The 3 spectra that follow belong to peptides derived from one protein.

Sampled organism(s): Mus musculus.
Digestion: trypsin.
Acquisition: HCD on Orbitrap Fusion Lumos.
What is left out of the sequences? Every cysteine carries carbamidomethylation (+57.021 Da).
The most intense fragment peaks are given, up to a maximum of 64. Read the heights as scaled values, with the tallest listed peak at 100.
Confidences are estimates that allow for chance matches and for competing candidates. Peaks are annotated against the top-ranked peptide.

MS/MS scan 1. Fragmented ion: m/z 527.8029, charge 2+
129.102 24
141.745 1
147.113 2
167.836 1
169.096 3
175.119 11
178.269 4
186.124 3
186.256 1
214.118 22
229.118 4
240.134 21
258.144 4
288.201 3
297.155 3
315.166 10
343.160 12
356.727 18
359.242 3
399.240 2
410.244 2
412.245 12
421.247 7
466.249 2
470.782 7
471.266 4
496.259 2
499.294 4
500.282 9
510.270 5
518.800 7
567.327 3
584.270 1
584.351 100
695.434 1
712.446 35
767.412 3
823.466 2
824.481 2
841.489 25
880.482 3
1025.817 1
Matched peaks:
y1 +R: 175.119
y2 +L: 288.201
y3 +A: 359.242
y6 +GPA: 584.351
y7 +K: 712.446
y7 2+: 356.727
y8 +E: 841.489
y8 2+: 421.247
y9 2+ +V: 470.782
y10 2+ +G: 499.294
b3 +GGV: 214.118
b4 +E: 343.160
b9: 767.412
b10 +L: 880.482
y6-NH3: 567.327
y8-H2O 2+: 412.245
b6-H2O: 510.270
a3: 186.124
a4: 315.166
precursor-H2O 2+: 518.800
int. PA: 169.096
int. VE: 229.118
int. PAA: 240.134
int. EK: 258.144
int. GPAA: 297.155
Top hit: GGVEKGPAALR, probability 99%

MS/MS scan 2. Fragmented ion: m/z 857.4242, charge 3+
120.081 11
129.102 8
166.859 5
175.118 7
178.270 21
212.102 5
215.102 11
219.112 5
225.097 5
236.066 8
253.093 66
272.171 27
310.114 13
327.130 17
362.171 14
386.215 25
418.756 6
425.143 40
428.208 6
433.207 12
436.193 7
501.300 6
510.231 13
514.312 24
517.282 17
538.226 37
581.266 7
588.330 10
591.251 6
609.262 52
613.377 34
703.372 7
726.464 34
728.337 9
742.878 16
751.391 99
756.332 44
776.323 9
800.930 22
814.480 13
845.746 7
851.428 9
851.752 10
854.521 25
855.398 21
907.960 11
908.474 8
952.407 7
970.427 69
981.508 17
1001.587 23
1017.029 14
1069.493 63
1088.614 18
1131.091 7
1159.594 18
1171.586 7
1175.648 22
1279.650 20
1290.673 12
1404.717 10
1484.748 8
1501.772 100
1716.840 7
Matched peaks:
y1 +R: 175.118
y2 +P: 272.171
y3 +N: 386.215
y4 +K: 514.312
y5 +V: 613.377
y6 +I: 726.464
y7 +Q: 854.521
y8 +F: 1001.587
y8 2+: 501.300
y9 +S: 1088.614
y10 +S: 1175.648
y10 2+: 588.330
y11 +D: 1290.673
y12 +N: 1404.717
y13 +P: 1501.772
y13 2+: 751.391
y14 2+ +V: 800.930
y17 2+ +FVD: 981.508
y18 2+ +A: 1017.029
y20 2+ +DL: 1131.091
y21 2+ +G: 1159.594
b2 +DH: 253.093
b3 +G: 310.114
b4 +D: 425.143
b5 +L: 538.226
b6 +A: 609.262
b7 +F: 756.332
b8 +V: 855.398
b8 2+: 428.208
b9 +D: 970.427
b10 +V: 1069.493
y13-NH3: 1484.748
y13-NH3 2+: 742.878
b6-H2O: 591.251
b9-H2O: 952.407
a2: 225.097
a5: 510.231
a6: 581.266
a7: 728.337
precursor-H2O 3+: 851.428
precursor-NH3 3+: 851.752
int. PN: 212.102
int. VD: 215.102
int. AF: 219.112
int. PND: 327.130
int. FVD: 362.171
int. AFVD: 433.207
Imm-F: 120.081
Top hit: DHGDLAFVDVPNDSSFQIVKNPR, probability 99%

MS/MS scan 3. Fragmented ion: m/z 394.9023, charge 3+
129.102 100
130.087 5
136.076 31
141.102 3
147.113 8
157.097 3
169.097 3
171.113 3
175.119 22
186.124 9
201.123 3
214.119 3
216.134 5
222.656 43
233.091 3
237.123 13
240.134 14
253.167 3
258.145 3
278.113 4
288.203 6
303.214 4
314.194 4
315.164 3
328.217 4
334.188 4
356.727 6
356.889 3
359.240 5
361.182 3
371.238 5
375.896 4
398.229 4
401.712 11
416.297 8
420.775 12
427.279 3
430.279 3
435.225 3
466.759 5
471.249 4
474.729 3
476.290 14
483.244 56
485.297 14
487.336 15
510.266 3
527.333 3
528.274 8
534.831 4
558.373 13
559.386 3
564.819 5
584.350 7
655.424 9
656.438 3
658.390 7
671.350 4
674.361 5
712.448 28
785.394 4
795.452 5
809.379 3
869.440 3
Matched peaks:
y1 +K: 147.113
y2 +R: 303.214
y3 +L: 416.297
y4 +A: 487.336
y5 +A: 558.373
y6 +P: 655.424
y6 2+: 328.217
y7 +G: 712.448
y7 2+: 356.727
y8 2+ +K: 420.775
y9 2+ +E: 485.297
y10 2+ +V: 534.831
y10 3+: 356.889
y11 3+ +G: 375.896
b3 +GGV: 214.119
b6 +EKG: 528.274
y1-H2O: 129.102
y1-NH3: 130.087
y9-H2O 2+: 476.290
b6-H2O: 510.266
a3: 186.124
int. PAA: 240.134
int. EKG: 315.164
Top hit: GGVEKGPAALRK, probability 99%

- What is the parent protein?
  Arginase-1 (Arg1, Q61176).

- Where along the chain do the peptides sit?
  GGVEKGPAALR (22-32), GGVEKGPAALRK (22-33), DHGDLAFVDVPNDSSFQIVKNPR (49-71).

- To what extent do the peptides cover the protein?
  35 of 323 residues; coverage 11%.